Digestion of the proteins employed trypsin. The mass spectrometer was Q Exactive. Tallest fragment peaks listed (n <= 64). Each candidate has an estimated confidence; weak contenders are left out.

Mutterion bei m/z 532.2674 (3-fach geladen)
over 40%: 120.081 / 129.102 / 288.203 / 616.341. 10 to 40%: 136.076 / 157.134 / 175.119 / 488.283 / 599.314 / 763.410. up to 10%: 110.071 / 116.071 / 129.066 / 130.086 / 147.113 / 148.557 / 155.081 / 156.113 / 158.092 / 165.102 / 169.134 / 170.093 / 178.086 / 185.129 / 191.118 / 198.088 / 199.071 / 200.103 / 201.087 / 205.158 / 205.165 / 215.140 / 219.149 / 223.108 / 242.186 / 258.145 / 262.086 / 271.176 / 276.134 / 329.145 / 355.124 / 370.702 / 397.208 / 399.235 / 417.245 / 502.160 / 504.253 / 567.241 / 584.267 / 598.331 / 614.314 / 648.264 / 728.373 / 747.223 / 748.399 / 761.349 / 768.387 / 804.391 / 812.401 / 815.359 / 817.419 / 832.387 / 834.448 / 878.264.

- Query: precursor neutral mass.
  1593.780 Da, found by subtracting 1.00728 from the m/z and multiplying the difference by 3.

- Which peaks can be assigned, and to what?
  m/z 175.119: y1 +R
m/z 288.203: y2 +I
m/z 417.245: y3 +E
m/z 488.283: y4 +A
m/z 616.341: y5 +Q
m/z 763.410: y6 +F
m/z 834.448: y7 +A
m/z 242.186: b2 +IK
m/z 614.314: b5 +EEN
m/z 761.349: b6 +M[Oxidation]
m/z 832.387: b7 +A
m/z 158.092: y1-NH3
m/z 271.176: y2-NH3
m/z 399.235: y3-H2O
m/z 598.331: y5-H2O
m/z 599.314: y5-NH3
m/z 817.419: y7-NH3
m/z 768.387: b7-CH4SO
m/z 815.359: b7-NH3
m/z 804.391: a7
m/z 200.103: int(QA)
m/z 201.087: int(AE)
m/z 258.145: int(KE)
m/z 262.086: int(NM[Oxidation])
m/z 276.134: int(FQ)
m/z 329.145: int(QAE)
m/z 120.081: imm F

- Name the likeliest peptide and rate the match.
  IKEENM[Oxidation]AFQAEIR, 98%

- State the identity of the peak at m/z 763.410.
  Peak m/z 763.410 -> y6: the last 6 residues (FQAEIR), charge 1+.

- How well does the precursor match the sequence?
  The calculated value is m/z 532.2680, and the resulting error is -1.1 ppm.

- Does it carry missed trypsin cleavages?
  The sequence shows 1: after K2.

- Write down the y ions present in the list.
  y1, y2, y3, y4, y5, y6 and y7.